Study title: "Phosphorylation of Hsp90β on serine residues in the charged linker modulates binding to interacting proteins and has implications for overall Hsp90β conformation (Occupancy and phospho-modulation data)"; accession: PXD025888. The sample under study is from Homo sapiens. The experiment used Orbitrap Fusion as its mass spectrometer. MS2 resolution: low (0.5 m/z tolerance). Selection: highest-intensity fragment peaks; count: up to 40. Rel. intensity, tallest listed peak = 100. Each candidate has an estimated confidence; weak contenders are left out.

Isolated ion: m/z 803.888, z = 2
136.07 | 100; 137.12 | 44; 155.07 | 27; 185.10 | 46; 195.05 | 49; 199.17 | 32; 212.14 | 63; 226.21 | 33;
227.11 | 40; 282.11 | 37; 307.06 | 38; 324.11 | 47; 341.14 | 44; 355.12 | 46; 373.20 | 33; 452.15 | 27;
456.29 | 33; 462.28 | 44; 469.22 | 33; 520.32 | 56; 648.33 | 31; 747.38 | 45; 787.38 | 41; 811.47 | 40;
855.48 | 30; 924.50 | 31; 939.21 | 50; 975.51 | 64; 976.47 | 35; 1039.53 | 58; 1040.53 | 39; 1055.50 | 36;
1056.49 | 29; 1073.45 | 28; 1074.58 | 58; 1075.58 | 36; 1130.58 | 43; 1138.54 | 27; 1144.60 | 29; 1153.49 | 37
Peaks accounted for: 155.07 = y1 | 226.21 = y2 | 373.20 = y3 | 520.32 = y4 | 648.33 = y5 | 811.47 = y6 | 924.50 = y7 | 1039.53 = y8 | 1138.54 = y9 | 212.14 = b2 | 341.14 = b3 | 469.22 = b4 | 355.12 = y3-H2O | 324.11 = b3-NH3 | 452.15 = b4-NH3 | 136.07 = imm(Y) | 1040.53 = y8 M+1
ID: NPEQVDLYQFM(+15.99)AK(+8.01) - 99%
Mods: oxidation on M11 and a heavy SILAC label on K13
Elemental formula: C65[13C]6H107N15[15N]2O23S
Matched intensity: 44%
From protein: Methionine--tRNA ligase, cytoplasmic (MARS1, P56192)
Protein positions: 542-554
Taxon: Homo sapiens
Neutral mass: 1605.761 Da
Stretches of unproven order: N1-P2